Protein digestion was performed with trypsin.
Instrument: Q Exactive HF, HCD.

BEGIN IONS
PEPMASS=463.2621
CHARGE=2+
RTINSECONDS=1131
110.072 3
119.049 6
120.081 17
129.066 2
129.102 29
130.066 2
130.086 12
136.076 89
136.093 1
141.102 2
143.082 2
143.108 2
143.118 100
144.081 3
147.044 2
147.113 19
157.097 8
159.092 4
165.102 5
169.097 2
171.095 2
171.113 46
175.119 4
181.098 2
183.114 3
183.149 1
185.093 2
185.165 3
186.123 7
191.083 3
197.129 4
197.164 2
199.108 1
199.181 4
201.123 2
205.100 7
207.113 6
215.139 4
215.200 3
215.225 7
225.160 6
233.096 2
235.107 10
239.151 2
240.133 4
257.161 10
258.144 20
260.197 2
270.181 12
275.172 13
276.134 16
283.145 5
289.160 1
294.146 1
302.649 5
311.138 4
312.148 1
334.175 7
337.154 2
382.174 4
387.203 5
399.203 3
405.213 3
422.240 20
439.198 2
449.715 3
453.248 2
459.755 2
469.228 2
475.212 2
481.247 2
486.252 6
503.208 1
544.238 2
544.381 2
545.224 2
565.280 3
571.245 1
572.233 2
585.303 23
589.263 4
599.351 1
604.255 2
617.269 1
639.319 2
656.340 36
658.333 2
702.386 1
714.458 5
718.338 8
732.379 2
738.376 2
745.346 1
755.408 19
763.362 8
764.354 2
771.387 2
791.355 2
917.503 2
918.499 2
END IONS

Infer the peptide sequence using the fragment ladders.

Precursor m/z 463.2621 at 2+ works out to 924.510 Da neutral mass.

y series | from C-terminus | start H2O + H+ (19.018):
y1 147.113: +128.095 = K
y2 275.172: +128.059 = Q
y3 422.240: +147.068 = F
y4 585.303: +163.063 = Y
y5 656.340: +71.037 = A
y6 755.408: +99.068 = V
Going from the last y ion to the whole peptide (MH+): 170.11 = a gap that fits A + V, or G + L/I (order open)

b series, read from the N-terminus, starting from a proton (1.007):
b2 171.113: +170.106 = a gap that fits A + V, or G + L/I (order open)
b3 270.181: +99.068 = V

So far the sequence reads [gap 170.106]VAYFQK, with masses in place of the unread parts.

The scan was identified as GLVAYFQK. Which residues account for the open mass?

GL accounts for the 170.106 gap (calc. 170.106).
Peptide mass: 924.507 Da (calculated).

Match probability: 0.99
Annotated peaks: y1 +K (147.11) | y2 +Q (275.17) | y3 +F (422.24) | y4 +Y (585.30) | y5 +A (656.34) | y6 +V (755.41) | b2 +GL (171.11) | b3 +V (270.18) | y1-H2O (129.10) | y1-NH3 (130.09) | y2-H2O (257.16) | y2-NH3 (258.14) | y3-NH3 (405.21) | y5-NH3 (639.32) | y6-NH3 (738.38) | a2 (143.12) | int AY-CO (207.11) | int AY (235.11) | int FQ (276.13) | int YF-CO (283.15) | int YF (311.14) | int VAY (334.18) | int AYF (382.17) | int YFQ (439.20) | int VAYF (481.25) | imm F (120.08) | imm Y (136.08)